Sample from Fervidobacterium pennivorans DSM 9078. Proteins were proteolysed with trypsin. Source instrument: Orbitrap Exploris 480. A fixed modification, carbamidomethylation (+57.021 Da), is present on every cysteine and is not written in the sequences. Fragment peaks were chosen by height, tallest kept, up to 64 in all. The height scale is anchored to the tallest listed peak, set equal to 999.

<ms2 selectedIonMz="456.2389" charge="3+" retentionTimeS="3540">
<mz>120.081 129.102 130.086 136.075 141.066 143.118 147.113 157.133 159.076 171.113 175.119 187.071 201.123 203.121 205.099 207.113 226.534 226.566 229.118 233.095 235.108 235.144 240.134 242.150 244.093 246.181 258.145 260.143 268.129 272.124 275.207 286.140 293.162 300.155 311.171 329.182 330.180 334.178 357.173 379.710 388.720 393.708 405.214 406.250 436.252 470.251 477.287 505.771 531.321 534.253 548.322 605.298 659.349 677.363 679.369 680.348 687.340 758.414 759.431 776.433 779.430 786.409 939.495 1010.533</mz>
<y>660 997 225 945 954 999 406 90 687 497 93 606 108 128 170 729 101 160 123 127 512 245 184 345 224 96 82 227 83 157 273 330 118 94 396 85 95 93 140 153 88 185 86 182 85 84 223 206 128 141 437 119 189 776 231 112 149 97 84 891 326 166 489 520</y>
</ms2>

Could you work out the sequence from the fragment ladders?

The precursor, m/z 456.2389 with charge state 3+, has neutral mass 1365.695 Da.

y series, C-terminal end first, starting from the mass of water plus a proton (19.018):
y1 147.113: +128.095 = K
y2 275.207: +128.094 = K
y3 406.250: +131.043 = M
y4 477.287: +71.037 = A
y5 548.322: +71.035 = A
y6 677.363: +129.041 = E
y7 776.433: +99.070 = V
y8 939.495: +163.062 = Y
y9 1010.533: +71.038 = A
What is left from the last y ion to MH+: 356.17 = an unread stretch

b ladder, read from the N-terminal end, beginning with a proton (1.007):
b? 187.071: +186.064 = perhaps W, or A + D, or E + G (order unknown)
b? 244.093: +57.022 = G
b? 357.173: +113.080 = L/I

These singly charged ions give only part of the sequence: (186.064 Da)GLAYVEAAMKK. Mass does not tell L from I, so L stands for either.

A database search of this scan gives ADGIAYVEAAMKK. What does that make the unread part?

AD weighs 186.064, for the gap of 186.064.
Peptide mass: 1365.696 Da (calculated).

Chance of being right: 99%
Fragment matches: y1 147.11 | y2 275.21 | y3 406.25 | y4 477.29 | y5 548.32 | y6 677.36 | y7 776.43 | y7++ 388.72 | y8 939.50 | y8++ 470.25 | y9 1010.53 | y9++ 505.77 | b2 187.07 | b3 244.09 | b4 357.17 | y1-H2O 129.10 | y1-NH3 130.09 | y6-H2O 659.35 | y6-H2O++ 330.18 | y7-H2O 758.41 | y7-H2O++ 379.71 | a2 159.08 | a4 329.18 | int. GI-CO 143.12 | int. GI 171.11 | int. VE-CO 201.12 | int. AY-CO 207.11 | int. VE 229.12 | int. AY 235.11 | int. GIA 242.15 | int. MK 260.14 | int. EAA 272.12 | int. DGI 286.14 | int. VEA 300.16 | int. AYV 334.18 | int. GIAY 405.21 | immonium Y 136.08